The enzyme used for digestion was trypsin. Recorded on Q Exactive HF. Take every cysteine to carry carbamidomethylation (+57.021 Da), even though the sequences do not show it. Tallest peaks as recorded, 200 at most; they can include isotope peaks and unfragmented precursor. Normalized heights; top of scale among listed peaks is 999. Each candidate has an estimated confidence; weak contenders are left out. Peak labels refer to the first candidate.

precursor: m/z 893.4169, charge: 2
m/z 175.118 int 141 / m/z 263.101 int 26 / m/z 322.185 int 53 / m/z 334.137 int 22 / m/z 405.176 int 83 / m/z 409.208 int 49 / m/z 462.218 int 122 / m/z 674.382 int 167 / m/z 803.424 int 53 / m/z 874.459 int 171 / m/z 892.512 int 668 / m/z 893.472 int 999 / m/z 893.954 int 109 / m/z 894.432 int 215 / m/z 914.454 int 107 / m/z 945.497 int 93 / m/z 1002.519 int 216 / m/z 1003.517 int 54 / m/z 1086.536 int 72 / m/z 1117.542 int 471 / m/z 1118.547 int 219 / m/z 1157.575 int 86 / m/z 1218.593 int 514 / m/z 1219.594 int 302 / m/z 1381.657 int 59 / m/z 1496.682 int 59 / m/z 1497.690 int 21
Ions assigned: y1+ (175.12), y6+ (674.38), y7+ (803.42), y8+ (874.46), y9+ (945.50), y10+ (1002.52), y11+ (1117.54), y12+ (1218.59), y13+ (1381.66), y14+ (1496.68), b4+ (405.18), FD internal (263.10), AFD internal (334.14), y10+ iso1 (1003.52), y11+ iso1 (1118.55), y12+ iso1 (1219.59), y14+ iso1 (1497.69)
Suggested sequence: AAFDYTDGAAEGEISLR - 99%
Chemical formula: C77H116N20O29
Mass error: -1.4 ppm
Precursor neutral mass: 1784.819 Da
Specificity: one end was not made by the enzyme
Order taken from the database: A1-F3, G12-L16